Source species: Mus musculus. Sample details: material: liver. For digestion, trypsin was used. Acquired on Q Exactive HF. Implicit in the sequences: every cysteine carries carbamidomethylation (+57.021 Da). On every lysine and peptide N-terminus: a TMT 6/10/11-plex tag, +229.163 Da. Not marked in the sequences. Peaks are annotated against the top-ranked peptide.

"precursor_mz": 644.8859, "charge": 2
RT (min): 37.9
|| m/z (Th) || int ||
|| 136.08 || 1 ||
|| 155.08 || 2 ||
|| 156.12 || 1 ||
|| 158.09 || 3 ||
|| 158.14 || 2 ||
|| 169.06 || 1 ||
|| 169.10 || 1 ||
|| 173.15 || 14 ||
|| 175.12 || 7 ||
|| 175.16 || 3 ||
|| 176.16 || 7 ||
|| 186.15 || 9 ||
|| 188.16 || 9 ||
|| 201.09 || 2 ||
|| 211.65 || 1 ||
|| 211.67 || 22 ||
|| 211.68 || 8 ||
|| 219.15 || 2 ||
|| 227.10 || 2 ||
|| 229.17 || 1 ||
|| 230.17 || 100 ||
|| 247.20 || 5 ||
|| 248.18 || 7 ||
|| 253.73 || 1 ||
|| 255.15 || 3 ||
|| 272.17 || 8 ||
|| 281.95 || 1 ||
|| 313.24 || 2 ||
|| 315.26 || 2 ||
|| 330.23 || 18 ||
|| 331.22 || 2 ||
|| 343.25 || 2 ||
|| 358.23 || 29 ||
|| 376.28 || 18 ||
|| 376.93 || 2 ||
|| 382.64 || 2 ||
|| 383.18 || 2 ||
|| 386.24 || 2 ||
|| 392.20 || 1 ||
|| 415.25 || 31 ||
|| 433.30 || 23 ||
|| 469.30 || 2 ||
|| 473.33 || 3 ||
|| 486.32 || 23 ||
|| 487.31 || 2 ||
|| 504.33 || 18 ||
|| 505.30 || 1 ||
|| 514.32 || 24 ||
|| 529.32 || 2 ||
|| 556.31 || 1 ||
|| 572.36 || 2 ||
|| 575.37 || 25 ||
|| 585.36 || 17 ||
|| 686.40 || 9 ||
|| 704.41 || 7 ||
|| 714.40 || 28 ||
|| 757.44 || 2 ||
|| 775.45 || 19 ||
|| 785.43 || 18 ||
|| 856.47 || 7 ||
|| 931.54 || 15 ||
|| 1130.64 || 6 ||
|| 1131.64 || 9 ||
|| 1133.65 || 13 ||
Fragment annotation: 230.17 is whole tag, 415.25 is b2, 358.23 is b1, 714.40 is b5, 575.37 is y4, 514.32 is b3, 433.30 is y2, 486.32 is a3, 775.45 is y6, 330.23 is a1, 376.28 is y1, 785.43 is b6, 504.33 is y3, 585.36 is b4, 931.54 is y8, 686.40 is y5-18, 856.47 is b7, 704.41 is y5, 201.09 is internal-AE, 757.44 is y6-18, 487.31 is y3-17
Peptide: QGVAEAAGK
Confidence in the match: near certain
Modifications: only the fixed ones; Molecular formula: C50[13C]8H99N13[15N]2O17; Calculated mass: 1287.7552 Da; Explained intensity: 71%; Backbone bonds with an ion: 8 of 8; From protein: Alpha-synuclein (Snca, O55042); Species: Mus musculus; Precursor neutral mass: 1287.757 Da